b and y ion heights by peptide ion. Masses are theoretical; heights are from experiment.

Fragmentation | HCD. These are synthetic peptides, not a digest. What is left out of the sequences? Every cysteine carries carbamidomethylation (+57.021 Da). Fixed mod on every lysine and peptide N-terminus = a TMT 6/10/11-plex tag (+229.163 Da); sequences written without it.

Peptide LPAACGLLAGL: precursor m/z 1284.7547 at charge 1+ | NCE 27
mz=343.25 | abundance=50 | ann=b1;
mz=440.31 | abundance=4 | ann=b2;
mz=511.34 | abundance=18 | ann=b3;
mz=582.38 | abundance=28 | ann=b4;
mz=703.38 | abundance=4 | ann=y7;
mz=742.41 | abundance=23 | ann=b5;
mz=774.42 | abundance=3 | ann=y8;
mz=799.43 | abundance=14 | ann=b6;
mz=912.52 | abundance=65 | ann=b7;
mz=942.51 | abundance=85 | ann=y10;
mz=1025.60 | abundance=91 | ann=b8;
mz=1096.64 | abundance=100 | ann=b9;
mz=1153.66 | abundance=25 | ann=b10

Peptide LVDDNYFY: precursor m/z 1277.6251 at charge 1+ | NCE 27
mz=329.15 | abundance=2 | ann=y2;
mz=343.25 | abundance=35 | ann=b1;
mz=442.32 | abundance=39 | ann=b2;
mz=557.35 | abundance=61 | ann=b3;
mz=672.38 | abundance=100 | ann=b4;
mz=786.42 | abundance=54 | ann=b5;
mz=949.48 | abundance=87 | ann=b6;
mz=1096.55 | abundance=76 | ann=b7

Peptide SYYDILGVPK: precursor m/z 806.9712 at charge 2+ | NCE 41
mz=317.20 | abundance=29 | ann=b1;
mz=376.28 | abundance=17 | ann=y1;
mz=473.33 | abundance=97 | ann=y2;
mz=480.27 | abundance=20 | ann=b2;
mz=572.40 | abundance=4 | ann=y3;
mz=629.42 | abundance=8 | ann=y4;
mz=643.33 | abundance=10 | ann=b3;
mz=742.50 | abundance=5 | ann=y5;
mz=758.36 | abundance=100 | ann=b4;
mz=855.59 | abundance=2 | ann=y6;
mz=871.44 | abundance=21 | ann=b5;
mz=984.52 | abundance=11 | ann=b6;
mz=1041.55 | abundance=19 | ann=b7;
mz=1140.61 | abundance=3 | ann=b8

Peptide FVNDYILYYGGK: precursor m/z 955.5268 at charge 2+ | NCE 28
mz=376.28 | abundance=23 | ann=y1;
mz=377.24 | abundance=38 | ann=b1;
mz=433.30 | abundance=15 | ann=y2;
mz=476.31 | abundance=38 | ann=b2;
mz=490.32 | abundance=50 | ann=y3;
mz=590.35 | abundance=13 | ann=b3;
mz=653.38 | abundance=51 | ann=y4;
mz=705.38 | abundance=100 | ann=b4;
mz=816.45 | abundance=54 | ann=y5;
mz=868.44 | abundance=33 | ann=b5;
mz=929.53 | abundance=59 | ann=y6;
mz=981.52 | abundance=54 | ann=b6;
mz=1042.61 | abundance=18 | ann=y7;
mz=1094.61 | abundance=45 | ann=b7;
mz=1205.68 | abundance=55 | ann=y8;
mz=1257.67 | abundance=31 | ann=b8;
mz=1320.70 | abundance=9 | ann=y9;
mz=1420.73 | abundance=12 | ann=b9;
mz=1434.75 | abundance=22 | ann=y10;
mz=1477.76 | abundance=6 | ann=b10;
mz=1533.82 | abundance=11 | ann=y11;
mz=1534.78 | abundance=8 | ann=b11

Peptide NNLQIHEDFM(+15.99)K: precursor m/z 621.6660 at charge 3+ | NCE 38
mz=344.21 | abundance=7 | ann=b1;
mz=376.28 | abundance=24 | ann=y1;
mz=458.26 | abundance=47 | ann=b2;
mz=475.27 | abundance=17 | ann=b6^2;
mz=523.31 | abundance=6 | ann=y2;
mz=539.80 | abundance=10 | ann=b7^2;
mz=571.34 | abundance=42 | ann=b3;
mz=597.31 | abundance=27 | ann=b8^2;
mz=670.38 | abundance=5 | ann=y3;
mz=670.84 | abundance=2 | ann=b9^2;
mz=699.40 | abundance=100 | ann=b4;
mz=812.48 | abundance=53 | ann=b5;
mz=914.45 | abundance=6 | ann=y5;
mz=949.54 | abundance=2 | ann=b6;
mz=1051.51 | abundance=1 | ann=y6

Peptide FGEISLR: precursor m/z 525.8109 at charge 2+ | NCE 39
mz=175.12 | abundance=100 | ann=y1;
mz=288.20 | abundance=7 | ann=y2;
mz=375.24 | abundance=4 | ann=y3;
mz=377.24 | abundance=10 | ann=b1;
mz=434.26 | abundance=5 | ann=b2;
mz=488.32 | abundance=20 | ann=y4;
mz=563.30 | abundance=39 | ann=b3;
mz=617.36 | abundance=1 | ann=y5;
mz=674.38 | abundance=11 | ann=y6;
mz=676.39 | abundance=17 | ann=b4;
mz=763.42 | abundance=24 | ann=b5;
mz=876.50 | abundance=7 | ann=b6

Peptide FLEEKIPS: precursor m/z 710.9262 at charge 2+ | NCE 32
mz=203.10 | abundance=9 | ann=y2;
mz=377.24 | abundance=15 | ann=b1;
mz=490.32 | abundance=7 | ann=b2;
mz=553.34 | abundance=36 | ann=b5^2;
mz=609.88 | abundance=100 | ann=b6^2;
mz=619.37 | abundance=8 | ann=b3;
mz=658.40 | abundance=5 | ann=b7^2;
mz=673.44 | abundance=5 | ann=y4;
mz=748.41 | abundance=7 | ann=b4;
mz=802.49 | abundance=6 | ann=y5;
mz=931.53 | abundance=7 | ann=y6;
mz=1044.61 | abundance=7 | ann=y7;
mz=1105.67 | abundance=2 | ann=b5;
mz=1218.75 | abundance=3 | ann=b6

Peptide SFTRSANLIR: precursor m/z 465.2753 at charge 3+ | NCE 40
mz=175.12 | abundance=100 | ann=y1;
mz=288.20 | abundance=11 | ann=y2;
mz=317.20 | abundance=21 | ann=b1;
mz=361.21 | abundance=7 | ann=b4^2;
mz=401.29 | abundance=12 | ann=y3;
mz=404.73 | abundance=3 | ann=b5^2;
mz=415.25 | abundance=2 | ann=y7^2;
mz=440.25 | abundance=8 | ann=b6^2;
mz=464.27 | abundance=24 | ann=b2;
mz=465.78 | abundance=4 | ann=y8^2;
mz=497.27 | abundance=51 | ann=b7^2;
mz=515.33 | abundance=18 | ann=y4;
mz=539.31 | abundance=8 | ann=y9^2;
mz=553.81 | abundance=11 | ann=b8^2;
mz=565.32 | abundance=12 | ann=b3;
mz=586.37 | abundance=13 | ann=y5;
mz=610.35 | abundance=6 | ann=b9^2;
mz=673.40 | abundance=31 | ann=y6;
mz=993.53 | abundance=5 | ann=b7

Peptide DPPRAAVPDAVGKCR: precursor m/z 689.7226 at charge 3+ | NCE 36
mz=175.12 | abundance=12 | ann=y1;
mz=345.20 | abundance=67 | ann=b1;
mz=375.22 | abundance=7 | ann=y4^2;
mz=419.24 | abundance=5 | ann=b6^2;
mz=424.75 | abundance=2 | ann=y5^2;
mz=460.27 | abundance=100 | ann=y6^2;
mz=468.78 | abundance=5 | ann=b7^2;
mz=566.31 | abundance=10 | ann=y8^2;
mz=610.34 | abundance=2 | ann=b10^2;
mz=651.36 | abundance=2 | ann=y10^2;
mz=686.88 | abundance=7 | ann=y11^2;
mz=749.43 | abundance=7 | ann=y4;
mz=861.99 | abundance=55 | ann=y14^2;
mz=919.53 | abundance=17 | ann=y6;
mz=947.02 | abundance=2 | ann=b14^2;
mz=1131.61 | abundance=10 | ann=y8;
mz=1148.63 | abundance=5 | ann=b9

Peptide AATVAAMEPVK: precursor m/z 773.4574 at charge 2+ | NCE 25
mz=301.21 | abundance=23 | ann=b1;
mz=372.24 | abundance=24 | ann=b2;
mz=376.28 | abundance=60 | ann=y1;
mz=473.29 | abundance=21 | ann=b3;
mz=572.40 | abundance=100 | ann=y3;
mz=643.40 | abundance=40 | ann=b5;
mz=701.44 | abundance=27 | ann=y4;
mz=714.43 | abundance=42 | ann=b6;
mz=832.48 | abundance=37 | ann=y5;
mz=845.48 | abundance=26 | ann=b7;
mz=903.52 | abundance=28 | ann=y6;
mz=974.52 | abundance=94 | ann=b8;
mz=1073.62 | abundance=11 | ann=y8;
mz=1170.64 | abundance=14 | ann=b10;
mz=1174.67 | abundance=13 | ann=y9;
mz=1245.71 | abundance=11 | ann=y10

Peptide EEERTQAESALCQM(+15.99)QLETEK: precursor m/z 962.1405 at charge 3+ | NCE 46
mz=359.21 | abundance=33 | ann=b1;
mz=376.28 | abundance=100 | ann=y1;
mz=387.20 | abundance=10 | ann=b4^2;
mz=437.73 | abundance=5 | ann=b5^2;
mz=488.26 | abundance=39 | ann=b2;
mz=501.76 | abundance=7 | ann=b6^2;
mz=505.32 | abundance=42 | ann=y2;
mz=537.27 | abundance=11 | ann=b7^2;
mz=601.80 | abundance=41 | ann=b8^2;
mz=606.37 | abundance=68 | ann=y3;
mz=617.30 | abundance=27 | ann=b3;
mz=645.31 | abundance=50 | ann=b9^2;
mz=680.83 | abundance=53 | ann=b10^2;
mz=735.41 | abundance=41 | ann=y4;
mz=737.37 | abundance=28 | ann=b11^2;
mz=773.40 | abundance=7 | ann=b4;
mz=817.39 | abundance=13 | ann=b12^2;
mz=848.49 | abundance=16 | ann=y5;
mz=874.45 | abundance=8 | ann=b5;
mz=881.42 | abundance=5 | ann=b13^2;
mz=976.55 | abundance=5 | ann=y6;
mz=1056.51 | abundance=13 | ann=y16^2;
mz=1073.54 | abundance=4 | ann=b7;
mz=1202.59 | abundance=9 | ann=b8;
mz=1289.62 | abundance=9 | ann=b9;
mz=1360.65 | abundance=9 | ann=b10;
mz=1633.77 | abundance=3 | ann=b12